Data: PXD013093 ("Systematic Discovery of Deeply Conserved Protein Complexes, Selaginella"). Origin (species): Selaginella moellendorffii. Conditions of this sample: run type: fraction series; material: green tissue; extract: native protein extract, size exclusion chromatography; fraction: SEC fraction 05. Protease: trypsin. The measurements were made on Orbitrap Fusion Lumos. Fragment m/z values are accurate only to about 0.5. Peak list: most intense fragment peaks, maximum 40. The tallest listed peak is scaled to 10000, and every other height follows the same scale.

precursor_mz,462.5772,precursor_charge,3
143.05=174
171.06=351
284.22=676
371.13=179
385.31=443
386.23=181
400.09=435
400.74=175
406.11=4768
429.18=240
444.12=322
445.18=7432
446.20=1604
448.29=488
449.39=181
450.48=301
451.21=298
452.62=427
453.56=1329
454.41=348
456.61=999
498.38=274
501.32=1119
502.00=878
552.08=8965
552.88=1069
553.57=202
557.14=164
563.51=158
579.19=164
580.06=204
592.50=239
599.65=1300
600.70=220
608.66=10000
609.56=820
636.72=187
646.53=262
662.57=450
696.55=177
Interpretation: GLITLNPYHSDR
Posterior probability: 90%
Modifications: none
Molecular formula: C61H96N18O19
Bond coverage: 4 of 11
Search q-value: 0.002
Measured neutral mass: 1384.710 Da
Peak labels:
- b2, 171.06
- b3, 284.22
- b4, 385.31
- y10(3+), 406.11
- y7(2+), 445.18
- p-H2O(3+), 456.61
- b5, 498.38
- y8(2+), 501.32
- y9(2+), 552.08
- y10-H2O(2+) or y10-NH3(2+), 599.65
- y10(2+), 608.66